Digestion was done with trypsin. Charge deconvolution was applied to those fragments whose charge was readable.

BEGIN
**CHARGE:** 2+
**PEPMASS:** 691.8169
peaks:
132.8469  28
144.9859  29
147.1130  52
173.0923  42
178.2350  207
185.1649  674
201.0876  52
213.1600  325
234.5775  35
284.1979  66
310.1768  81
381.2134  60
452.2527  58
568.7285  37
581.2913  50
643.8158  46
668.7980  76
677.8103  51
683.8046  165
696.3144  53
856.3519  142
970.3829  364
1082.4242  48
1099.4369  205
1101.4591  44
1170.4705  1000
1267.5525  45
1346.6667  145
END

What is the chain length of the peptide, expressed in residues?
It contains 12 residues.

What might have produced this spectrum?
VLAENC(cam)DEAAYK
Confidence: 0.99

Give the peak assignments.
| m/z | ion |
|---|---|
| 147.1130 | y1 |
| 173.0923 | int(AE-CO) |
| 185.1649 | a2 |
| 201.0876 | int(AE) |
| 213.1600 | b2 |
| 284.1979 | b3 |
| 310.1768 | y2 |
| 381.2134 | y3 |
| 452.2527 | y4 |
| 581.2913 | y5 |
| 696.3144 | y6 |
| 856.3519 | y7 |
| 970.3829 | y8 |
| 1082.4242 | y9-NH3 |
| 1099.4369 | y9 |
| 1170.4705 | y10 |

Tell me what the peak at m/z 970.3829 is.
m/z 970.3829 is identified as y8, representing the last 8 residues (NCDEAAYK), charge 1+.

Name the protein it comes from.
40S ribosomal protein S12 (SFRICE_002296, A0A2H1WRS6, Spodoptera frugiperda), residues 77 to 88 (other genes whose proteins hold it: 2).

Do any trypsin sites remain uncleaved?
The peptide contains none.

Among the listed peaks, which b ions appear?
b2 and b3.